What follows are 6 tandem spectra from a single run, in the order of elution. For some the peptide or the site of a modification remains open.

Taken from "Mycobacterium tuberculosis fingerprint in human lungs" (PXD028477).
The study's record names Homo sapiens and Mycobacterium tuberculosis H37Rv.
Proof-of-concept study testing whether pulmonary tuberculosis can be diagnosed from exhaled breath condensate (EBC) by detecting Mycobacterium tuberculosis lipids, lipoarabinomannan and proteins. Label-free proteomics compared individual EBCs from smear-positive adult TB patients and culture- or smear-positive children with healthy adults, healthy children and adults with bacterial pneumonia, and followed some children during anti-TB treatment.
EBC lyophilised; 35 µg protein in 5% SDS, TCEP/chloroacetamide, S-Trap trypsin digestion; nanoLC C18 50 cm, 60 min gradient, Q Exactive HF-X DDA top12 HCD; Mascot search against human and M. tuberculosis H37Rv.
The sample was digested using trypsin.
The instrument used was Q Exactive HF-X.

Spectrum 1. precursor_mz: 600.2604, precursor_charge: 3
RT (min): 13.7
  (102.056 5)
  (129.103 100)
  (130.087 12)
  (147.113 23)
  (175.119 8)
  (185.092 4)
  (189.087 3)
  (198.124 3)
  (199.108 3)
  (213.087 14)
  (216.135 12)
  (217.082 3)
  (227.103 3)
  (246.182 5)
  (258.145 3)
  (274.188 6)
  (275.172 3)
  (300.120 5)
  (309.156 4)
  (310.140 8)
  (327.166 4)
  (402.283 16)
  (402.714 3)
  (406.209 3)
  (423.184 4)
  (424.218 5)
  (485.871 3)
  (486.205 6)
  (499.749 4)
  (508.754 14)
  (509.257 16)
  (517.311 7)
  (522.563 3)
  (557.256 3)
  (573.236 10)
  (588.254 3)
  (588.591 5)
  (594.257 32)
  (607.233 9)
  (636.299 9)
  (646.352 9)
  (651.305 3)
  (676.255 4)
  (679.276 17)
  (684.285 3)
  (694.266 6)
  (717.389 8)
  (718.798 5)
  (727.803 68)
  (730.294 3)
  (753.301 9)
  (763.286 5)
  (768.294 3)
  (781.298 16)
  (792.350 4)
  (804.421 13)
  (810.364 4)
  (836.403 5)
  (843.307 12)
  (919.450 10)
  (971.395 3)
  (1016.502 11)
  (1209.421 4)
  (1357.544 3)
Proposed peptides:
1) ESKPPDSSKDEC(+119.00)MVK - probable
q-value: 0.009
Peak annotations:
147.113,y1
246.182,y2
300.120,y4²⁺
843.307,y6
971.395,y7
486.205,y7²⁺
573.236,y9²⁺
1357.544,y11
679.276,y11²⁺
727.803,y12²⁺
217.082,b2
129.103,y1-H2O
130.087,y1-NH3
718.798,y12-H2O²⁺
327.166,b3-H2O
424.218,b4-H2O
636.299,b6-H2O
810.364,b8-H2O
768.294,b13-H2O²⁺
102.056,a1
189.087,a2
594.257,parent-H2O³⁺
310.140,int. PPD

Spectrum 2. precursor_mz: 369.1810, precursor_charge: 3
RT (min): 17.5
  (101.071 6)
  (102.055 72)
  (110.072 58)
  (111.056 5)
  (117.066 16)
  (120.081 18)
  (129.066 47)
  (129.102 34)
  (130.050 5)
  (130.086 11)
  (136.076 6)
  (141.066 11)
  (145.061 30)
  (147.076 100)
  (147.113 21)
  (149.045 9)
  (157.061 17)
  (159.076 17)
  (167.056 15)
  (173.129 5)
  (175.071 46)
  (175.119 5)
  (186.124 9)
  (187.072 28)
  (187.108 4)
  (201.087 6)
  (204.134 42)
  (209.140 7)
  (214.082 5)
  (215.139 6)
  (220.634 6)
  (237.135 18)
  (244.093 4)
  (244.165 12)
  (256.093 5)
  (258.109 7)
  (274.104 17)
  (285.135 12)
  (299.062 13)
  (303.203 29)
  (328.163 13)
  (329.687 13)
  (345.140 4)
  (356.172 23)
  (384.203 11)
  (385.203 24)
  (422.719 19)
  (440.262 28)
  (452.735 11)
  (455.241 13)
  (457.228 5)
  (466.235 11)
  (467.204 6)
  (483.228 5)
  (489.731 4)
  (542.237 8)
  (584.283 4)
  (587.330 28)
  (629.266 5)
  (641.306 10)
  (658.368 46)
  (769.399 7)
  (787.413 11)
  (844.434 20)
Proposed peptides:
1) SSSGEAFHVGK - secure
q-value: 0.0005; Termini: one end was not made by the enzyme
Peak annotations:
147.113,y1
204.134,y2
303.203,y3
440.262,y4
220.634,y4²⁺
587.330,y5
658.368,y6
329.687,y6²⁺
787.413,y7
844.434,y8
422.719,y8²⁺
466.235,y9²⁺
175.071,b2
129.102,y1-H2O
130.086,y1-NH3
186.124,y2-H2O
187.108,y2-NH3
769.399,y7-H2O
385.203,y7-H2O²⁺
457.228,y9-H2O²⁺
157.061,b2-H2O
244.093,b3-H2O
147.076,a2
117.066,int. SG-CO
145.061,int. SG
159.076,int. GE-CO
187.072,int. GE
201.087,int. EA
209.140,int. HV-CO
237.135,int. HV
256.093,int. SGE-H2O
258.109,int. GEA
274.104,int. SGE
285.135,int. FH
345.140,int. SGEA
356.172,int. AFH
384.203,int. FHV
455.241,int. AFHV
102.055,Imm-E
110.072,Imm-H
120.081,Imm-F

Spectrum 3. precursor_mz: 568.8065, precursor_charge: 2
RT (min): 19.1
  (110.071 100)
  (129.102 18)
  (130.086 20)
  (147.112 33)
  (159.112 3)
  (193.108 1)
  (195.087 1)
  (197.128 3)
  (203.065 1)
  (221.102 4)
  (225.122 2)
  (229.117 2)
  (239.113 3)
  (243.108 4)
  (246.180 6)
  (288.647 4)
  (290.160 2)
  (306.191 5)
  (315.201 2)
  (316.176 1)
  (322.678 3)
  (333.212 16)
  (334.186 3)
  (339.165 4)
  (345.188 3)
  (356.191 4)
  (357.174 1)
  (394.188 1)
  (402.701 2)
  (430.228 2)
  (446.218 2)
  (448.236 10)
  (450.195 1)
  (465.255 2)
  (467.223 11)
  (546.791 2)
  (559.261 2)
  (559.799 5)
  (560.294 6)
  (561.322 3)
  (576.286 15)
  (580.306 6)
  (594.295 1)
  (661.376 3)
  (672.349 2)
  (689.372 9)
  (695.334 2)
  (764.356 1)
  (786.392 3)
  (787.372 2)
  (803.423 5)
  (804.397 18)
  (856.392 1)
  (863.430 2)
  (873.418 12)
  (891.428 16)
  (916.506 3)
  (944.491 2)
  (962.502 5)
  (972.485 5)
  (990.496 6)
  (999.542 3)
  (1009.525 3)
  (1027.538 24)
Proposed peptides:
1) HT(-18.01)LNQIDSVK - probable
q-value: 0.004
Peak annotations:
147.112,y1
246.180,y2
333.212,y3
561.322,y5
803.423,y7
916.506,y8
999.542,y9
221.102,b2
334.186,b3
576.286,b5
288.647,b5²⁺
689.372,b6
345.188,b6²⁺
804.397,b7
402.701,b7²⁺
891.428,b8
446.218,b8²⁺
990.496,b9
129.102,y1-H2O
130.086,y1-NH3
315.201,y3-H2O
430.228,y4-H2O
316.176,b3-H2O
559.261,b5-NH3
672.349,b6-NH3
786.392,b7-H2O
787.372,b7-NH3
394.188,b7-NH3²⁺
873.418,b8-H2O
972.485,b9-H2O
193.108,a2
306.191,a3
661.376,a6
863.430,a8
962.502,a9
559.799,parent-H2O²⁺
560.294,parent-NH3²⁺
197.128,int. T(-18.01)L
203.065,int. DS
229.117,int. ID
243.108,int. NQ
356.191,int. LNQ
357.174,int. QID
110.071,Imm-H

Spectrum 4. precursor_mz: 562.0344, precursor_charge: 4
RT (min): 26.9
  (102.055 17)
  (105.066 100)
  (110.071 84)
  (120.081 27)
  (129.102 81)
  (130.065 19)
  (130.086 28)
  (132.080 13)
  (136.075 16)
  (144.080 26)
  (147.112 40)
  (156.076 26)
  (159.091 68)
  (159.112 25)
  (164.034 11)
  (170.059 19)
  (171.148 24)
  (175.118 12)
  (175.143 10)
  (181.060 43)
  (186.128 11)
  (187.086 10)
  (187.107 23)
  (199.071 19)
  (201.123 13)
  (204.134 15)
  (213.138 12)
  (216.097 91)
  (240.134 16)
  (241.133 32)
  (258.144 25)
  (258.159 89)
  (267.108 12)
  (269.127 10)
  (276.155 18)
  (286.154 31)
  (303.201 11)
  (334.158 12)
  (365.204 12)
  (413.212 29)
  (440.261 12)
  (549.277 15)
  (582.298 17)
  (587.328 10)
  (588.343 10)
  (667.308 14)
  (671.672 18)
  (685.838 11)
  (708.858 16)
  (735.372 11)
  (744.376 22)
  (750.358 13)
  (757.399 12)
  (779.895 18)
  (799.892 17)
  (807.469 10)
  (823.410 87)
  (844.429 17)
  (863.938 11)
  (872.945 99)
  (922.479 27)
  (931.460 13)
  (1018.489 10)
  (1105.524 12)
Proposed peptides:
1) AFRHSSYLTVHARM(+15.99)HTGEK isolated at M+1 - outside chance
2) LDGN(+0.98)EIKRSAM(+15.99)PADAPLC(+57.02)LR isolated at M+1 - outside chance
Peak annotations for the leading candidate:
147.112,y1
276.155,y2
779.895,y13²⁺
823.410,y14²⁺
549.277,y14³⁺
129.102,y1-H2O
130.086,y1-NH3
258.144,y2-H2O
582.298,y10-H2O²⁺
365.204,int. HAR
102.055,Imm-E
110.071,Imm-H
120.081,Imm-F
136.075,Imm-Y

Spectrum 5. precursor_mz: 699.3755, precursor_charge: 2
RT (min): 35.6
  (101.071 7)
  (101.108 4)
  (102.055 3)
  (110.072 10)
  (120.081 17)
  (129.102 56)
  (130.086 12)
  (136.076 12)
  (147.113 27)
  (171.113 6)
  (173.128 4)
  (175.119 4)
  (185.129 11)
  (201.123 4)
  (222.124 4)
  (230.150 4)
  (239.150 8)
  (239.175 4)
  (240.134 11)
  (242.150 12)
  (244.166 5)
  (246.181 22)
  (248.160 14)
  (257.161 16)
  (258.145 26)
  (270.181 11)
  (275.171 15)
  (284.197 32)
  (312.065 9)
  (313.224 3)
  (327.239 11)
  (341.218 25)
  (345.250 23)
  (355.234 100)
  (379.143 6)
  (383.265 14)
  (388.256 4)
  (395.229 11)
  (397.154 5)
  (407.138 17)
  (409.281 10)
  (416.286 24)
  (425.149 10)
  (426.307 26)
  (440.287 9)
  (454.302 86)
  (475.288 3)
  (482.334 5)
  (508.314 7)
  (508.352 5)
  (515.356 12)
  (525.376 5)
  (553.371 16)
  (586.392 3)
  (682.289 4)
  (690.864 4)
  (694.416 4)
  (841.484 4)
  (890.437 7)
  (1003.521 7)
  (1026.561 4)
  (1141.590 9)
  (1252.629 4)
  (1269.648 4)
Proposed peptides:
1) KQDGQFSVLFTK - secure
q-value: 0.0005; Termini: one end was not made by the enzyme
Peak annotations:
147.113,y1
248.160,y2
395.229,y3
508.314,y4
694.416,y6
841.484,y7
1026.561,y9
1141.590,y10
1269.648,y11
257.161,b2
890.437,b8
1003.521,b9
129.102,y1-H2O
130.086,y1-NH3
230.150,y2-H2O
1252.629,y11-NH3
239.150,b2-H2O
240.134,b2-NH3
101.108,a1
690.864,parent-NH3²⁺
101.071,Imm-Q
120.081,Imm-F

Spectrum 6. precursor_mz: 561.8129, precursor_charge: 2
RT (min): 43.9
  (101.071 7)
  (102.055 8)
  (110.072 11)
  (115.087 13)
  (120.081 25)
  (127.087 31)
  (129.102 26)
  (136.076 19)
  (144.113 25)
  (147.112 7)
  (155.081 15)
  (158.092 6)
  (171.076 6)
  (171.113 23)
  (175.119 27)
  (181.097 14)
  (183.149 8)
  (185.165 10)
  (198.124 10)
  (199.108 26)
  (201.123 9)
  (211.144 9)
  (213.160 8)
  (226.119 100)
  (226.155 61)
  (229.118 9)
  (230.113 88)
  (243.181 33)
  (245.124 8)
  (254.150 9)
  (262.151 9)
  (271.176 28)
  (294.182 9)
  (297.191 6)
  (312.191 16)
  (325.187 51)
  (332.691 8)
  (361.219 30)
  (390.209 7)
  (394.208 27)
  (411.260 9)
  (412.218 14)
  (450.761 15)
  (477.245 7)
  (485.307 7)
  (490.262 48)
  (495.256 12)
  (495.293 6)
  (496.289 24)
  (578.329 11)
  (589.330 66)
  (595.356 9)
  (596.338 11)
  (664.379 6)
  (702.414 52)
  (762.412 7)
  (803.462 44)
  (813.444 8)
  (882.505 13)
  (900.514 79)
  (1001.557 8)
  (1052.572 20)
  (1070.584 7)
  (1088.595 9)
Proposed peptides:
1) TPIVGQPSIPGG - probable
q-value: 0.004; Termini: one end was not made by the enzyme
Peak annotations:
230.113,y3
199.108,b2
312.191,b3
411.260,b4
596.338,b6
325.187,y4-H2O
412.218,y5-H2O
181.097,b2-H2O
294.182,b3-H2O
578.329,b6-H2O
762.412,b8-H2O
171.113,a2
101.071,Imm-Q